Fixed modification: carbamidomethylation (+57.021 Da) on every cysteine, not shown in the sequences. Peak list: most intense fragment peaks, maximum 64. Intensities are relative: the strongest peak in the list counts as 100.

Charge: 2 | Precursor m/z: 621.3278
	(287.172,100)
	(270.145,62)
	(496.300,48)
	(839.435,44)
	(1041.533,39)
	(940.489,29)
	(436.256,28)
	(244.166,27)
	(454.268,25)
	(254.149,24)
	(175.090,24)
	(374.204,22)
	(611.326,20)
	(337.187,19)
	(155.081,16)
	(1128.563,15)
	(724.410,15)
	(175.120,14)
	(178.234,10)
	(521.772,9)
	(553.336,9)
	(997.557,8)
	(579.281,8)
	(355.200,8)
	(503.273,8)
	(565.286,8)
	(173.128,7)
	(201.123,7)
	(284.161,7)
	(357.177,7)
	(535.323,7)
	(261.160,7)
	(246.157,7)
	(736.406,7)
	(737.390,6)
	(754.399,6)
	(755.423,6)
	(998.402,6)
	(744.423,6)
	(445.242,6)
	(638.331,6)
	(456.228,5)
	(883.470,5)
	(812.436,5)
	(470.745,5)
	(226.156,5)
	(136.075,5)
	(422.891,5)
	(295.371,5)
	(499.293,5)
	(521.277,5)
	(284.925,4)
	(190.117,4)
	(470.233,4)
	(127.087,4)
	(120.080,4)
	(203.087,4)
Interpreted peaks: y1 at 175.120 | y4 at 496.300 | y5 at 611.326 | y6 at 724.410 | y7 at 839.435 | y8 at 940.489 | y8(2+) at 470.745 | y9 at 1041.533 | y9(2+) at 521.277 | y10 at 1128.563 | b2 at 201.123 | b3-H2O at 284.161 | a2 at 173.128
Call: LSTTDIDHALR
Confidence in the match: very strong
Modified residues: none | Formula: C52H88N16O19 | Monoisotopic mass: 1240.6412 Da | Share of listed intensity explained: 32% | Cleavages seen: 8 of 10 | From protein: Transcription initiation factor TFIID subunit 6 (LOC113492730, A0A7E5VCY3) | Species: Trichoplusia ni | Measured neutral mass: 1240.641 Da

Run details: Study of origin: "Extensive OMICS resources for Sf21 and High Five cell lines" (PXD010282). The study's record names Spodoptera frugiperda and Trichoplusia ni. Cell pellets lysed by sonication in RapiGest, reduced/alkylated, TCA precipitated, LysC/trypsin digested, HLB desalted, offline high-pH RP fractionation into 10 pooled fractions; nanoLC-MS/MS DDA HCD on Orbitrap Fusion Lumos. Sample details: strain: High Five; material: cells; extract: tryptic peptides, high pH reversed-phase prefractionated; method: MaxQuant Andromeda peak list, HCD FTMS. Proteins were digested with trypsin. The peak lists were processed by MaxQuant, which moves fragments of known charge to their 1+ m/z.